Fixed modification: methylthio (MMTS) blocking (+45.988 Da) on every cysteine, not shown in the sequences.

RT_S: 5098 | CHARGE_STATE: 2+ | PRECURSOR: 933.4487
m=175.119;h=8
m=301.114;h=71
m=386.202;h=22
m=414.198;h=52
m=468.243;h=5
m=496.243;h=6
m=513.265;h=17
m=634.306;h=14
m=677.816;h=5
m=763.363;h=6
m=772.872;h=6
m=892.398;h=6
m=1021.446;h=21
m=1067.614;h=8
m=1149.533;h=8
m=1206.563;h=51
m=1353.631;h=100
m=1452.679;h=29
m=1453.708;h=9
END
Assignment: DANLVFGKEEETSVGDR - 0.99
Matched intensity: 92%
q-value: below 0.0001
Measured neutral mass: 1864.883 Da
Order taken from the database: D1-N3, T12-D16
What each peak is: y1 175.119 | b3 301.114 | a4 386.202 | b4 414.198 | b5-NH3 496.243 | b5 513.265 | y6 634.306 | y7 763.363 | y8 892.398 | y9 1021.446 | y10 1149.533 | y11 1206.563 | y12 1353.631 | y13 1452.679

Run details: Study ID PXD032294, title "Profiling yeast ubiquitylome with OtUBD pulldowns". In terms of species, the sample is from Saccharomyces cerevisiae. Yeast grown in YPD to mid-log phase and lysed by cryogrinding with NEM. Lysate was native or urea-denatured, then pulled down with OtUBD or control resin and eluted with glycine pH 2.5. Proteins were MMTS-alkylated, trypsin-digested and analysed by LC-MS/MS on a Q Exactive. Experimental condition: material: whole cell lysate, affinity pulldown eluate; medium: YPD; time: mid-exponential phase. The protease here was trypsin. Run on Q Exactive.